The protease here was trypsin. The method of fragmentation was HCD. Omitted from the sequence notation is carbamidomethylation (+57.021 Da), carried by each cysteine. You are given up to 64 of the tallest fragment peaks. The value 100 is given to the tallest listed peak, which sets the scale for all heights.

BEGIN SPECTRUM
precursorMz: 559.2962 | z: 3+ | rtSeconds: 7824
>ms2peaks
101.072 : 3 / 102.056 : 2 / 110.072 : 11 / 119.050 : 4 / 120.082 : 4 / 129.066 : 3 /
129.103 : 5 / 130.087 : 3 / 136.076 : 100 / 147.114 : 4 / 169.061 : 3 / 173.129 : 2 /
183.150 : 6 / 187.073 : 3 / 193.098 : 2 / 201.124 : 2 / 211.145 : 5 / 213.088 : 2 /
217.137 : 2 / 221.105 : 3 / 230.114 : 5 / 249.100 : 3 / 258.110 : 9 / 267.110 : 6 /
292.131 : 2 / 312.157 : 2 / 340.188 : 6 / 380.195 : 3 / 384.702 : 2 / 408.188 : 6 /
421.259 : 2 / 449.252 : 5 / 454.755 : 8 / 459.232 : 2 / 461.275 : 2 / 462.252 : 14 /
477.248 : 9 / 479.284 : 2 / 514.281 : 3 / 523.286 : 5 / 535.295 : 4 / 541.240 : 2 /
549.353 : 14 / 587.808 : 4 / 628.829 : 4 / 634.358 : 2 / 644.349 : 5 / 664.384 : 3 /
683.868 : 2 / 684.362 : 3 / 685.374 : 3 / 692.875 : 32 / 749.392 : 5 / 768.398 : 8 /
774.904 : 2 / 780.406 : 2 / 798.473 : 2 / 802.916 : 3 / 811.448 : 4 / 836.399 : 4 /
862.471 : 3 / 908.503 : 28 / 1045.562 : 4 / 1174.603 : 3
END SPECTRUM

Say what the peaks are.
| m/z | ion |
|---|---|
| 147.114 | y1 +K |
| 549.353 | y4 +FRV |
| 664.384 | y5 +D |
| 811.448 | y6 +F |
| 908.503 | y7 +P |
| 454.755 | y7^2+ |
| 1045.562 | y8 +H |
| 523.286 | y8^2+ |
| 1174.603 | y9 +E |
| 587.808 | y9^2+ |
| 644.349 | y10^2+ +L |
| 692.875 | y11^2+ +P |
| 462.252 | y11^3+ |
| 802.916 | y13^2+ +GY |
| 129.066 | b2 +AG |
| 292.131 | b3 +Y |
| 129.103 | y1-H2O |
| 130.087 | y1-NH3 |
| 514.281 | y8-H2O^2+ |
| 683.868 | y11-H2O^2+ |
| 684.362 | y11-NH3^2+ |
| 101.072 | a2 |
| 183.150 | internal-PL-CO |
| 211.145 | internal-PL |
| 249.100 | internal-EH-H2O |
| 267.110 | internal-EH |
| 340.188 | internal-PLE |
| 380.195 | internal-LEH |
| 477.248 | internal-PLEH |
| 102.056 | imm E |
| 110.072 | imm H |
| 120.082 | imm F |
| 136.076 | imm Y |

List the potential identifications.
AGYPLEHPFDFRVK
Reliability: 99%